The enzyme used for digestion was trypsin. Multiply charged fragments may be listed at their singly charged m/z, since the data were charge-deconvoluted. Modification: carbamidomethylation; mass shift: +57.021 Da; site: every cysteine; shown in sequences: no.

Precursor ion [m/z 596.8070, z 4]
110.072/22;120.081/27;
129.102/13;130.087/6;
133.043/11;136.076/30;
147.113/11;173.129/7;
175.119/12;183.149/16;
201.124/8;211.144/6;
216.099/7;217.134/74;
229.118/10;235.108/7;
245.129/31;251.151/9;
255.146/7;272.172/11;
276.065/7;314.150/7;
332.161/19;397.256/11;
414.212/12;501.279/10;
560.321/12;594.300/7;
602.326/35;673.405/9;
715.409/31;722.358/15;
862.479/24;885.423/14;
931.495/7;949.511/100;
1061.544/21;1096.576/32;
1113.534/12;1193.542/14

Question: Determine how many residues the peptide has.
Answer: A total of 19 residues.

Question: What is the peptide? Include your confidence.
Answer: SQQHLQYIDPICDLLYHIK [high, 99%]

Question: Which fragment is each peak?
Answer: 147.113: y(1), 397.256: y(3), 560.321: y(4), 673.405: y(5), 1061.544: y(8), 216.099: b(2), 594.300: b(5), 722.358: b(6), 885.423: b(7), 1113.534: b(9), 129.102: y(1)-H2O, 130.087: y(1)-NH3, 414.212: internal LYH, 110.072: immonium H, 133.043: immonium C(cam), 136.076: immonium Y

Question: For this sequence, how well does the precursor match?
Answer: Since the calculated m/z is 596.8071, the error works out to -0.2 ppm.

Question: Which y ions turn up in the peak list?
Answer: y1, y3, y4, y5 and y8.

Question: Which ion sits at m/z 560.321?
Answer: The ion at m/z 560.321 is y(4), corresponding to the last 4 residues (YHIK), charge 1+.

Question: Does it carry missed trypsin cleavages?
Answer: No missed cleavages.